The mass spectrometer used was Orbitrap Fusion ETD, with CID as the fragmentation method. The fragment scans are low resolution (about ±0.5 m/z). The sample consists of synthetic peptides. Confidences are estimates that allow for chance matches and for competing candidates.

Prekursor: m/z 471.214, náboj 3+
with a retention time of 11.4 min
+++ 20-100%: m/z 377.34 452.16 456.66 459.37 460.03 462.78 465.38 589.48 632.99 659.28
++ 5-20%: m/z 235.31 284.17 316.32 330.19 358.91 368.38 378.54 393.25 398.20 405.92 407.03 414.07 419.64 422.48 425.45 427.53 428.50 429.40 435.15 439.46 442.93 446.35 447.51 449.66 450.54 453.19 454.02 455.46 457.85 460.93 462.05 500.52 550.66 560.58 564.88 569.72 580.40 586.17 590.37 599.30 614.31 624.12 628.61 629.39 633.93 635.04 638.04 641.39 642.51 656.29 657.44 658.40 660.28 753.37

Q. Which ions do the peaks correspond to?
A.
precursor-H2O 3+	465.38
y7 2+	377.34
y12 2+	632.99
y11 2+	589.48
b9-H2O 2+	462.78
b6	659.28
y5	599.30
y7	753.37
y6	656.29
b10 2+	500.52
y2	284.17
b11 2+	564.88
b6 M+1	660.28
b2	235.31
b6 2+	330.19

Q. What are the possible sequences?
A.
1. FSGHETPGEGEHK, 0.99

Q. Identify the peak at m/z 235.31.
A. m/z 235.31 is due to b2, that is, the first 2 residues (FS), charge 1+.

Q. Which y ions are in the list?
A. y2, y5, y6, y7, y11 and y12.